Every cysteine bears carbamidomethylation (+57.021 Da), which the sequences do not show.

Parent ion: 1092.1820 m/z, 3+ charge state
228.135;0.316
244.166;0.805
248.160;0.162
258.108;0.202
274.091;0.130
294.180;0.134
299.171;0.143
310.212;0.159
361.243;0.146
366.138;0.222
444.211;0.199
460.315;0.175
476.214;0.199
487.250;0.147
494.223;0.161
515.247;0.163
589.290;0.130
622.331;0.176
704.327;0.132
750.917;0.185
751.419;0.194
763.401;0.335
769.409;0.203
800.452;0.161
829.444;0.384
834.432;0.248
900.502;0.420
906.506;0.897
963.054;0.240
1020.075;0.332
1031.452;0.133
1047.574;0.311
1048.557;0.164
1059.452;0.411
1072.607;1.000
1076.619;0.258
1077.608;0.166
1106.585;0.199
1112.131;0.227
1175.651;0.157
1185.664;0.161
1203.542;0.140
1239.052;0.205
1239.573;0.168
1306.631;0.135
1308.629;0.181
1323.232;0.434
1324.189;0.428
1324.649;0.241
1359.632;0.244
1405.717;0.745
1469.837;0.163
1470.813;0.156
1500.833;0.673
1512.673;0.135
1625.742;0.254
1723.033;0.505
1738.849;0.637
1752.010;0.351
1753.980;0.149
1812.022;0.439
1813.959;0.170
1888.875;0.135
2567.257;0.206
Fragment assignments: y18-17^2+ 1059.45, b2 228.14, y25^2+ 1359.63, y22^2+ 1239.05, y6 769.41, b4 444.21, y9 1106.59, y11 1308.63, y5 622.33, y21^2+ 1203.54, y16 1888.88
Rank 1: LNTDIAGLASAIDMSTNYN[Deamidated]SDSLHFSNVFR [toss-up, 50%] or LNTDIAGLASAIDMSTN[Deamidated]YNSDSLHFSNVFR [long shot, 35%]
The peaks do not settle the modification site.
Source protein: Apolipoprotein B-100 (APOB, P04114)
Position in protein: 1868-1897
Neutral mass: 3273.524 Da

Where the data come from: The sample was taken from Homo sapiens. Sample conditions: material: depleted plasma; time: baseline; treatment: none (pre-treatment); clinical group: axial spondyloarthritis, responder. The peptides come from proteins digested with trypsin. Instrument: Q Exactive HF.